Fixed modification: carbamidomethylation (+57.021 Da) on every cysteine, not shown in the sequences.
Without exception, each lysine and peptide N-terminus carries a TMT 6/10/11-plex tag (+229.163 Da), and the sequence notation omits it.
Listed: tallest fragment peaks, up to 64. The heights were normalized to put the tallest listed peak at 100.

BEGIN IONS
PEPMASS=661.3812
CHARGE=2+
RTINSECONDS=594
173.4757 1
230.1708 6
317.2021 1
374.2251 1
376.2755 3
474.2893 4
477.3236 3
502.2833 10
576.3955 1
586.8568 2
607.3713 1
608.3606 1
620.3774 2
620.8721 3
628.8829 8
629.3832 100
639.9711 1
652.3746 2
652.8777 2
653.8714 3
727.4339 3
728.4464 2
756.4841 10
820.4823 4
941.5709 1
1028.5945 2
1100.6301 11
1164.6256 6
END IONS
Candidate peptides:
1. SGQPM[Oxidation]VTK, very strong, 99%
Precursor mass error: +0.1 ppm
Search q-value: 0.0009
Precursor neutral mass: 1320.748 Da
Order not fixed by the main ion series: P4-M5
Fragment assignments: [(230.1708, "whole tag"), (317.2021, "b1"), (374.2251, "b2"), (376.2755, "y1"), (474.2893, "a3"), (477.3236, "y2"), (502.2833, "b3"), (576.3955, "y3"), (629.3832, "p-CH4SO²⁺"), (652.3746, "p-H2O²⁺"), (652.8777, "p-NH3²⁺"), (756.4841, "y5-CH4SO"), (820.4823, "y5")]

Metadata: The sample was sourced from Chlamydomonas reinhardtii. Sample conditions: material: extracellular vesicles from culture medium. Protease: trypsin. Instrument and fragmentation method: Orbitrap Fusion, HCD.